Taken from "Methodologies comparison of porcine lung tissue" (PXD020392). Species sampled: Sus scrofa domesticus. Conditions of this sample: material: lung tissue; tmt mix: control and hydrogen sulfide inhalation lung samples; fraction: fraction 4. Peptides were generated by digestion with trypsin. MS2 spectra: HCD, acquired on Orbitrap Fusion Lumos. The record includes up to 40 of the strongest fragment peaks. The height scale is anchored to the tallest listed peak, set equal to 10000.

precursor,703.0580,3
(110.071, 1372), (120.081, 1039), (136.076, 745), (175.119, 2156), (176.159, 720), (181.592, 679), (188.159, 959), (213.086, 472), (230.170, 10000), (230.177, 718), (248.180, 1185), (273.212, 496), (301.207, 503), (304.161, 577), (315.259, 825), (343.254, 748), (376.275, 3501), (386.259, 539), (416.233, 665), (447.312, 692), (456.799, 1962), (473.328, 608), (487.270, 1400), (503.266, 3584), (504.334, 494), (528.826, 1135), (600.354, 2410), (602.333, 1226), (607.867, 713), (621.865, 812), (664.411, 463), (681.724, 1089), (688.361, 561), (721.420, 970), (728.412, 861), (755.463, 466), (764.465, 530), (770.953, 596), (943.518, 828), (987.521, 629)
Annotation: [(175.119, "y1 +R"), (304.161, "y2 +E"), (503.266, "b3 +(+229.16)-GTD"), (602.333, "b4 +V"), (528.826, "b6 2+ +PK(+229.16)"), (621.865, "b7 2+ +W"), (688.361, "y6-CH4SO"), (987.521, "y8-CH4SO"), (681.724, "precursor-CH4SO 3+"), (230.170, "cleaved tag")]
Potential peptides: {"(+229.16)-GTDVPK(+229.16)WISIM(+15.99)TER": "90%"}
Formula: C88[13C]8H157N21[15N]2O27S
Calculated monoisotopic mass: 2106.1549 Da
Precursor mass error: -1.3 ppm
Intensity explained: 44%
Cleavages seen: 6 of 13
Measured neutral mass: 2106.152 Da
Residues the ladder does not order: G1-D3, P5-K6, I8-T12